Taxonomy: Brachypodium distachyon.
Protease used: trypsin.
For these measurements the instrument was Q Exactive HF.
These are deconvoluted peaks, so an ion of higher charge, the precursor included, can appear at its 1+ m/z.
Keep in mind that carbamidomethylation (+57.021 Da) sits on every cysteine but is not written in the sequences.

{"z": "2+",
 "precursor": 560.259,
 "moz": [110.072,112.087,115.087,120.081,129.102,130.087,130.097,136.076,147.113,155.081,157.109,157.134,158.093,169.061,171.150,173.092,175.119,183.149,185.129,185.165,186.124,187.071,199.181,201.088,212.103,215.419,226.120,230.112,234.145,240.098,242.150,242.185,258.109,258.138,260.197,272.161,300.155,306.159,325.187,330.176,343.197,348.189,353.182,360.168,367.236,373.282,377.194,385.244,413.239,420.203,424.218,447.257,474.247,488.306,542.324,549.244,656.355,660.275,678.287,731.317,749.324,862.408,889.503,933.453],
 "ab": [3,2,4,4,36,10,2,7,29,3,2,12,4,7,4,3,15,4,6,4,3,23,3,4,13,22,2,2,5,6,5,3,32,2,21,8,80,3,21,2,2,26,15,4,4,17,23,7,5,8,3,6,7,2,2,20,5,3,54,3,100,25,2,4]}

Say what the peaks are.
175.119 y1
306.159 y2
420.203 y3
549.244 y4
678.287 y5
749.324 y6
862.408 y7
933.453 y8
187.071 b2
258.109 b3
157.109 y1-H2O
158.093 y1-NH3
660.275 y5-H2O
731.317 y6-H2O
169.061 b2-H2O
240.098 b3-H2O
353.182 b4-H2O
424.218 b5-H2O
230.112 a3
157.134 int. AL-CO
173.092 int. AE-CO
185.129 int. AL
201.088 int. AE
242.150 int. GAL
112.087 Imm-R-NH3

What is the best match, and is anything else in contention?
EGALAEENMR (prob. 99%)

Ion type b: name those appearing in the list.
b2 and b3.

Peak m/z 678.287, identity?
It is y5 at m/z 678.287: the last 5 residues (EENMR), charge 1+.